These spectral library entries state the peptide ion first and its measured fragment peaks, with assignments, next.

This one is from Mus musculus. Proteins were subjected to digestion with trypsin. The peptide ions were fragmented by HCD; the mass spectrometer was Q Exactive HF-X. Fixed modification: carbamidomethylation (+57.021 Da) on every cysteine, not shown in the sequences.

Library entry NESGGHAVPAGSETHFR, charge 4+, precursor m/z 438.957
mz:102.056, intensity:313, label:Imm-E
mz:104.053, intensity:153
mz:110.072, intensity:809, label:Imm-H
mz:129.103, intensity:220
mz:136.076, intensity:216
mz:141.103, intensity:245, label:int(PA-CO)
mz:169.097, intensity:223, label:int(PA)
mz:175.119, intensity:230, label:y(1)
mz:199.072, intensity:160
mz:216.098, intensity:405, label:a(2)
mz:226.083, intensity:172, label:b(2)-H2O
mz:244.093, intensity:155, label:b(2)
mz:280.651, intensity:168, label:y(4)++
mz:310.109, intensity:111
mz:322.189, intensity:155, label:y(2)
mz:324.641, intensity:153
mz:334.498, intensity:532, label:y(9)+++
mz:388.688, intensity:144, label:y(6)++
mz:410.177, intensity:154
mz:417.199, intensity:338, label:y(7)++
mz:425.263, intensity:272
mz:427.193, intensity:127
mz:432.867, intensity:141
mz:433.199, intensity:177
mz:452.718, intensity:249, label:y(8)++
mz:459.249, intensity:218, label:y(3)
mz:474.899, intensity:114, label:y(14)+++
mz:492.238, intensity:145, label:y(9)-H2O++
mz:501.244, intensity:999, label:y(9)++
mz:503.912, intensity:232, label:y(15)+++
mz:509.247, intensity:271
mz:554.305, intensity:176
mz:560.293, intensity:301, label:y(4)
mz:605.310, intensity:118
mz:609.281, intensity:116
mz:619.213, intensity:106
mz:630.261, intensity:135
mz:689.339, intensity:144, label:y(5)
mz:833.391, intensity:452, label:y(7)
mz:904.427, intensity:282, label:y(8)
Estimated probability: 99%

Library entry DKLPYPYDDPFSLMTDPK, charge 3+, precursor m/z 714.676
mz:104.053, intensity:143, label:Imm-M
mz:120.081, intensity:249, label:Imm-F
mz:129.103, intensity:302, label:y(1)-H2O
mz:136.076, intensity:388, label:Imm-Y
mz:143.118, intensity:727
mz:147.113, intensity:175, label:y(1)
mz:171.113, intensity:262
mz:175.087, intensity:268
mz:226.156, intensity:231, label:y(2)-H2O
mz:233.129, intensity:210, label:int(PY-CO)
mz:244.130, intensity:140, label:b(2)
mz:244.166, intensity:999, label:y(2)
mz:261.123, intensity:131, label:int(PY)
mz:269.092, intensity:139
mz:272.165, intensity:114
mz:276.134, intensity:154
mz:303.929, intensity:200
mz:304.129, intensity:143
mz:339.203, intensity:142, label:b(3)-H2O
mz:357.214, intensity:168, label:b(3)
mz:372.259, intensity:135
mz:376.152, intensity:148, label:int(PYD)
mz:491.177, intensity:379, label:int(PYDD)
mz:518.259, intensity:129, label:y(9)++
mz:591.281, intensity:274, label:y(5)
mz:615.351, intensity:123
mz:617.331, intensity:375, label:b(5)
mz:704.366, intensity:165, label:y(6)
mz:728.434, intensity:166
mz:791.397, intensity:421, label:y(7)
mz:792.373, intensity:219
mz:833.902, intensity:308
mz:891.496, intensity:207
mz:935.444, intensity:142
mz:938.467, intensity:152, label:y(8)
mz:1020.543, intensity:202
mz:1035.520, intensity:251, label:y(9)
mz:1107.497, intensity:159, label:b(9)
mz:1151.571, intensity:226
mz:1265.598, intensity:127
Estimated probability: 99%

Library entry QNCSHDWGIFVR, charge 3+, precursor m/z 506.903
mz:110.072, intensity:534, label:Imm-H
mz:120.081, intensity:943, label:Imm-F
mz:129.103, intensity:610
mz:130.065, intensity:323
mz:136.076, intensity:405
mz:147.113, intensity:352
mz:159.092, intensity:477, label:Imm-W
mz:175.119, intensity:724, label:y(1)
mz:199.108, intensity:311
mz:199.181, intensity:630
mz:201.124, intensity:305
mz:227.103, intensity:289
mz:227.176, intensity:415
mz:232.140, intensity:255
mz:233.165, intensity:376
mz:246.182, intensity:223
mz:260.197, intensity:358
mz:261.160, intensity:350
mz:274.187, intensity:209, label:y(2)
mz:362.628, intensity:339, label:b(6)-H2O++
mz:393.208, intensity:257
mz:421.257, intensity:999, label:y(3)
mz:497.250, intensity:223
mz:497.750, intensity:242
mz:500.896, intensity:303, label:precursor-H2O+++
mz:534.341, intensity:206, label:y(4)
mz:547.303, intensity:260
mz:562.257, intensity:388
mz:583.320, intensity:382
mz:591.363, intensity:724, label:y(5)
mz:675.346, intensity:434
mz:684.360, intensity:227
mz:751.372, intensity:256
mz:770.390, intensity:205
mz:777.442, intensity:317, label:y(6)
mz:785.406, intensity:436
mz:788.429, intensity:691
mz:892.480, intensity:246
mz:914.450, intensity:228
mz:968.330, intensity:248, label:b(8)-NH3
Estimated probability: 99%